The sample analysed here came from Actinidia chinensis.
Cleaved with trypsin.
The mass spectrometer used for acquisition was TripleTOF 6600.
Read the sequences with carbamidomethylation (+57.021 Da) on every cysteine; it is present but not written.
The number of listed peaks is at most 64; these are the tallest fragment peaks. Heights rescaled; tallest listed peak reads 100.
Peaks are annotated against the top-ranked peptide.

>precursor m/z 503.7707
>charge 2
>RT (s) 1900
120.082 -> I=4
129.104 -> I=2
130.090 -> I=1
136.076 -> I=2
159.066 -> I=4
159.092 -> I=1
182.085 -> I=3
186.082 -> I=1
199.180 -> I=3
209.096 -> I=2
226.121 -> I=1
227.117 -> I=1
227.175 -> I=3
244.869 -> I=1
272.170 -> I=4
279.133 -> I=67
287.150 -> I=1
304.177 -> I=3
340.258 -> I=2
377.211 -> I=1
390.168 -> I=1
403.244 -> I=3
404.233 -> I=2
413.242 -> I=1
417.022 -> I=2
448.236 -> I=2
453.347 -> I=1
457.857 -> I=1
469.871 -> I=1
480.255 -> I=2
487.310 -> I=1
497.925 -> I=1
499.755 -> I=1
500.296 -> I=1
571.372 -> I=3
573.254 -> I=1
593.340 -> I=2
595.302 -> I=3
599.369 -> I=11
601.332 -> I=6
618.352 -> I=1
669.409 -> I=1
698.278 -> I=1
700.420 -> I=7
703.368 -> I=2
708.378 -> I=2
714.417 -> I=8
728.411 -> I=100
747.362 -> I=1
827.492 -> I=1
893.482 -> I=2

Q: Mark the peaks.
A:
* 279.133 = y2 +PY
* 703.368 = y6
* 304.177 = b2 +FR
* 403.244 = b3 +V
* 500.296 = b4 +P
* 599.369 = b5 +V
* 728.411 = b6 +E
* 413.242 = b7(2+) +P
* 390.168 = y3-H2O
* 287.150 = b2-NH3
* 404.233 = b7-H2O(2+)
* 571.372 = a5
* 120.082 = imm. F
* 136.076 = imm. Y

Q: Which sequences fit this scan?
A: FRVPVEPY
Probability: 99%

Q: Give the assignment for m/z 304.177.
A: m/z 304.177 is due to b2, that is, the first 2 residues (FR), charge 1+.

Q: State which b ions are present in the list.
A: b2, b3, b4, b5, b6 and b7.

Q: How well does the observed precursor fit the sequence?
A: Calculated m/z: 503.7715; error: -1.5 ppm.

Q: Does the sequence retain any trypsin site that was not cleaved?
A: 1 skipped, after R2.